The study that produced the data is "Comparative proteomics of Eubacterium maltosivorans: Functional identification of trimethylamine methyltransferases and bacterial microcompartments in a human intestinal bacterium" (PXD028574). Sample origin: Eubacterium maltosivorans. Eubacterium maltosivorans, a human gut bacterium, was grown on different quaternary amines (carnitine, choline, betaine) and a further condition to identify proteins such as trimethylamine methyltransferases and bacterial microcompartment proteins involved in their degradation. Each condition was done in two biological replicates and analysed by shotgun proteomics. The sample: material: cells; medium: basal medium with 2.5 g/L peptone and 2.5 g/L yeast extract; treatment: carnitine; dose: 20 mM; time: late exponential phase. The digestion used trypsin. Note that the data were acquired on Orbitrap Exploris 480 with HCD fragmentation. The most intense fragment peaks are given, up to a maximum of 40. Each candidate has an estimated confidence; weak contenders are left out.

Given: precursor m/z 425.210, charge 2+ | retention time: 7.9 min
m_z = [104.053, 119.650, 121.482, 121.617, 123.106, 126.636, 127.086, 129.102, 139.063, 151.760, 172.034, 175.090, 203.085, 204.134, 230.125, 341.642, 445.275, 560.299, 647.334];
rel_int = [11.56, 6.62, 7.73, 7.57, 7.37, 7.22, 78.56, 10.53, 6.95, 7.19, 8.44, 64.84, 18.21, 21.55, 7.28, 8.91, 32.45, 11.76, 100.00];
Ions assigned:
  647.334 y7+
  175.090 a2+
  445.275 y5+
  204.134 y2+
  203.085 b2+
  560.299 y6+
  104.053 immonium M
  129.102 y1-H2O+
Match: AMSDAGLGK
Confidence in the match: very high, 99%
Elemental formula: C34H60N10O13S
Monoisotopic mass: 848.4062 Da
Matched intensity: 64%
Source protein: Chaperone protein DnaK (dnaK, A0A4P9CEY8)
Protein positions: 296-304
Observed mass: 848.405 Da
Residues whose order the peaks leave open: A1-M2, A5-L7, G8-K9